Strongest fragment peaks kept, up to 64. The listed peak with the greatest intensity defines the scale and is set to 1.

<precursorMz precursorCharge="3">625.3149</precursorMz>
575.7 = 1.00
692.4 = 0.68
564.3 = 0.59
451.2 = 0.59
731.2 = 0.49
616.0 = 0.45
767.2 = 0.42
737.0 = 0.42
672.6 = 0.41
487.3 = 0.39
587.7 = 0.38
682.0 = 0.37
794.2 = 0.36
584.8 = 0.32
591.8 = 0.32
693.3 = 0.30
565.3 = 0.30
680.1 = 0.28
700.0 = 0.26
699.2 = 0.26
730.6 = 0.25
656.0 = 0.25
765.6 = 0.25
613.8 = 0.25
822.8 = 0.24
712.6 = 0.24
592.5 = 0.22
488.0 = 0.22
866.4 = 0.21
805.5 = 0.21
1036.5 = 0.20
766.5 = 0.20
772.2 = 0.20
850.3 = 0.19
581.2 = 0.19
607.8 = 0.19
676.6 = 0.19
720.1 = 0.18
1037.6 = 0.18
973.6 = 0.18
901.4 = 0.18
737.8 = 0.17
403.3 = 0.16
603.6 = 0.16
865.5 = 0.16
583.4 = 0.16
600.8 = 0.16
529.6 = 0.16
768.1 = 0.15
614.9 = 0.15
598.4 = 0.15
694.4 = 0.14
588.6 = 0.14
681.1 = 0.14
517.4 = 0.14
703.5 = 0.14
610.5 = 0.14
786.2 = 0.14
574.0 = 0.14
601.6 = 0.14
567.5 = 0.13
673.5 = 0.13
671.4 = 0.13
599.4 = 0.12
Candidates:
1. DN[Deamidated]GGGNGAKEPALQLFER, 55%
2. DNGGGN[Deamidated]GAKEPALQLFER, 30%
Precursor neutral mass: 1872.923 Da
Peak identities (first sequence): y3 or b10(2+) (451.2) | y8(2+) (487.3) | y4 (564.3) | b13(2+) (591.8) | y10(2+) (616.0) | b14(2+) (656.0) | y12(2+) (680.1) | y5 (692.4) | y5+i (693.3) | b15(2+) (712.6) | y13(2+) (737.0) | y14(2+) (765.6) | y15(2+) (794.2) | y6 (805.5) | y16(2+) (822.8) | b10 (901.4) | y8 (973.6)

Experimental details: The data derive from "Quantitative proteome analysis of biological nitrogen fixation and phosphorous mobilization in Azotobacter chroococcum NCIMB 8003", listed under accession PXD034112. Sample details: organism: Azotobacter chroococcum; strain: NCIMB 8003; material: cells. enzyme=trypsin. These are CID spectra acquired on Orbitrap Fusion. Fragment m/z values are accurate only to about 0.5.